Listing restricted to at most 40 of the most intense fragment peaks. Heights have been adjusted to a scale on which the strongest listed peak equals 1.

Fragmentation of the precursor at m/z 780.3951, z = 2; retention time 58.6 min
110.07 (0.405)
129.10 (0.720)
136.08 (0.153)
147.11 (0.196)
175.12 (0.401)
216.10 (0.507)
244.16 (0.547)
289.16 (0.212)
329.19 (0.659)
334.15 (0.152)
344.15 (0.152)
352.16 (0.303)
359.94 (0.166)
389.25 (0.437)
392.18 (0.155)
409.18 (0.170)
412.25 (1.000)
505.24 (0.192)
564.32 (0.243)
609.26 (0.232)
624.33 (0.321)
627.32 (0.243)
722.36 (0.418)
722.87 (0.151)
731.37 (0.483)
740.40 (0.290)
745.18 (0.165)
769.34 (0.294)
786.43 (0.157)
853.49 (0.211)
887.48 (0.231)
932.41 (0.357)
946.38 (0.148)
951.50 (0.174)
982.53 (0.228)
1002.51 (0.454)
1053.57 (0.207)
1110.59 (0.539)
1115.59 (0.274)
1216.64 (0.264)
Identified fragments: 147.11 y1, 244.16 y2, 412.25 y4, 786.43 y8, 887.48 y9, 1002.51 y10, 1115.59 y11, 1216.64 y12, 216.10 b2, 344.15 b3, 129.10 y1-H2O
Leading candidate: SQQTLDTTSSVPAPK (90%)
Elemental formula: C65H110N18O26
Mass error: -5.3 ppm
Explained intensity: 36%
Taxon: Macaca mulatta
Measured neutral mass: 1558.776 Da

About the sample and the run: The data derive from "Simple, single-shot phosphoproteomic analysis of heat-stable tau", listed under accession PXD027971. Organisms in this study: Macaca mulatta and Rattus norvegicus. Sample details: material: dorsolateral prefrontal cortex; time: 25.3 years of age; age group: aged; extract: heat-stable fraction, total lysate (unenriched). The peptides result from digestion with trypsin. Mass spectrometer used: Q Exactive.